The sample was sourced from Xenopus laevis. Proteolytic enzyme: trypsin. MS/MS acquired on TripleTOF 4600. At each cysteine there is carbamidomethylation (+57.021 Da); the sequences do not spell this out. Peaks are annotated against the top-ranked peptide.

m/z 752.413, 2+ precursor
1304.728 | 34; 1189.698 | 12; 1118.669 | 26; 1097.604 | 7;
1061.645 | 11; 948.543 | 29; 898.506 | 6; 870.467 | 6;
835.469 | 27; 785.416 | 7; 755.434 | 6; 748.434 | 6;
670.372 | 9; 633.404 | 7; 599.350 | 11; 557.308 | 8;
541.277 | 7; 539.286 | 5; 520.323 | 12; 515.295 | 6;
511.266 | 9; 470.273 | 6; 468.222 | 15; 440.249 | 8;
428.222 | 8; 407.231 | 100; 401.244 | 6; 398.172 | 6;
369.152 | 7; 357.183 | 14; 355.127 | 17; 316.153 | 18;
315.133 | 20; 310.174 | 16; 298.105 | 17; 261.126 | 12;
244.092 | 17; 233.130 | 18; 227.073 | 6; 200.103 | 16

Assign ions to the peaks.
y2 = 310.174, y3 = 407.231, y4 = 520.323, y5 = 633.404, y6 = 748.434, y7 = 835.469, y8 = 948.543, y9 = 1061.645, y10 = 1118.669, y11 = 1189.698, y12 = 1304.728, b2 = 200.103, b3 = 315.133, b11 = 1097.604, b3-NH3 = 298.105, b4-NH3 = 369.152, internal-PY-CO = 233.130, internal-PY = 261.126, internal-LSD = 316.153, internal-DAGL = 357.183

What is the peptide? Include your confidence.
AQDAGLLSDIIPYK
Chance of being right: 0.99
Could also be: none found

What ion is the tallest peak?
m/z 407.231 is assigned as y3, that is, the last 3 residues (PYK), charge 1+.